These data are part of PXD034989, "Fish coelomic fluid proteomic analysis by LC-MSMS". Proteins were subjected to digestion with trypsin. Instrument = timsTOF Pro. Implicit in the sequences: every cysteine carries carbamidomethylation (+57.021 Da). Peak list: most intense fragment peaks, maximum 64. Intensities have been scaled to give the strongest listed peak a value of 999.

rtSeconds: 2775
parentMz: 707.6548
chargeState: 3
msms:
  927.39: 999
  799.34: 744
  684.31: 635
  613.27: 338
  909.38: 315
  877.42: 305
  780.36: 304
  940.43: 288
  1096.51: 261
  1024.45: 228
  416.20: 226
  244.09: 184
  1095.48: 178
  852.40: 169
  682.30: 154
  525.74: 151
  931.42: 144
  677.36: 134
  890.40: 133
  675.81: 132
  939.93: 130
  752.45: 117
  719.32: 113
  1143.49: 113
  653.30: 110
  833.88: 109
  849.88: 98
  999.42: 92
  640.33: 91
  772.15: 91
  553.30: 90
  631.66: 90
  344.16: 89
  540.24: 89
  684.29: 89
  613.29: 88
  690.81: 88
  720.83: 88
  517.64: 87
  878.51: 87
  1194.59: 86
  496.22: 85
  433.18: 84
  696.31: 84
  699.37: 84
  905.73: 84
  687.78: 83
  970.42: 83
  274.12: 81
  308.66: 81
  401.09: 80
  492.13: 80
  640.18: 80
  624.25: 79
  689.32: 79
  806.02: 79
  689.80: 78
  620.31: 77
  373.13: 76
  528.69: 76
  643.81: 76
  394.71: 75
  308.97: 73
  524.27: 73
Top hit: DQVNSHPVM(ox)AVQDAYGSMR
Posterior probability: 0.99
PTMs: oxidation on M9
Formula: C87H137N27O31S2
Calculated mass: 2119.9415 Da
Intensity explained: 48%
Bond coverage: 9 of 18
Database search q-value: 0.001
Protein match: Inter-alpha-trypsin inhibitor heavy chain H3 isoform X2 (LOC106565161, A0A1S3L9E1)
Location: 614-632
Order not shown by the fragments: D1-Q2, V3-H6, P7-V8, Y15-R19
Fragment ions:
y5	613.27
y6	684.31
y7	799.34
y8	927.39
y13^2	720.83
b2	244.09
b8	877.42
b9	1024.45
b10	1095.48
b13^2	719.32
y4-17	433.18
y8-18	909.38
y14-18^2	780.36
b12-17^2	653.30
int. PVM(ox)	344.16